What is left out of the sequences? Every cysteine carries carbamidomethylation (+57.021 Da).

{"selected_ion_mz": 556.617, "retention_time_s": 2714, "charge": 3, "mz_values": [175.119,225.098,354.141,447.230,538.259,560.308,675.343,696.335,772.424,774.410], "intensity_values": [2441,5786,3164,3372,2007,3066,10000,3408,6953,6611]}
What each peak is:
y1: 175.119
y4: 447.230
y6: 675.343
y7: 774.410
b2: 225.098
b3: 354.141
b5: 538.259
b7: 696.335
Possible sequences: {"SHEIAGTPTVDINGTR": "99%"}
Molecular formula: C69H114N22O26 | Cleavages seen: 8 of 15 | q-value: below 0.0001 | Neutral mass: 1666.829 Da | Residues whose order the peaks leave open: S1-H2, I4-A5, G6-T7, P8-T9, D11-I12, N13-T15

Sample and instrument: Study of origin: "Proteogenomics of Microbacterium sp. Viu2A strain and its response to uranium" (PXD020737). The sample under study is from Microbacterium sp. Conditions of this sample: strain: Viu2A. Digestion protease: trypsin. The instrument in this experiment was Q Exactive HF.